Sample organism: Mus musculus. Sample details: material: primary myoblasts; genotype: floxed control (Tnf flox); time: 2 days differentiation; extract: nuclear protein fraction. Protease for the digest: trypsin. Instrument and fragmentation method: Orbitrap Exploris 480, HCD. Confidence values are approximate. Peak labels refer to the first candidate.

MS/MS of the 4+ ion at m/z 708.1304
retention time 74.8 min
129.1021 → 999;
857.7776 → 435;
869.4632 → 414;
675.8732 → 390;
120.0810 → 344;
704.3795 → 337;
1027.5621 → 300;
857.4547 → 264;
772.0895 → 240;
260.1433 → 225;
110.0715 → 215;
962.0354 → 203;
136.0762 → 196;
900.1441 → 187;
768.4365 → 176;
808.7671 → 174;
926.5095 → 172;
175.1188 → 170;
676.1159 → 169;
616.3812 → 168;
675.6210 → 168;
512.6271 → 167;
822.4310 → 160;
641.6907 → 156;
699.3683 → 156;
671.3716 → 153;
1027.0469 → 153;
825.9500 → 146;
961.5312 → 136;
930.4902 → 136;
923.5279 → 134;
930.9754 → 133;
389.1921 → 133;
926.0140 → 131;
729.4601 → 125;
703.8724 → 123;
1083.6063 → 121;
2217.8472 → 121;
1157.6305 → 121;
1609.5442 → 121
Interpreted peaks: 110.0715 H immonium, 120.0810 F immonium, 175.1188 y1, 260.1433 b2, 389.1921 b3, 512.6271 y13 3+, 616.3812 y5, 703.8724 precursor-NH3 4+, 704.3795 y12 2+, 729.4601 y6, 768.4365 y13 2+, 825.9500 y14 2+, 857.4547 y22 3+, 869.4632 y15 2+, 900.1441 y23 3+, 923.5279 y8, 926.0140 y16 2+, 926.5095 y16 2+ isotope, 961.5312 y17 2+, 962.0354 y17 2+ isotope, 1027.0469 y18 2+, 1083.6063 y19 2+
Best match: MKEQFLMAISDKDQQLGHLQSLLR
Match confidence: very likely, 90%
Calculated monoisotopic mass: 2828.4677 Da
Explained intensity: 50%
Bond coverage: 15 of 23
From protein: Golgb1 protein (Golgb1, B2RWW2)
Position in protein: 2946-2969
Taxon: Mus musculus
Order not shown by the fragments: Q4-F5, D13-L16, G17-H18, Q20-L23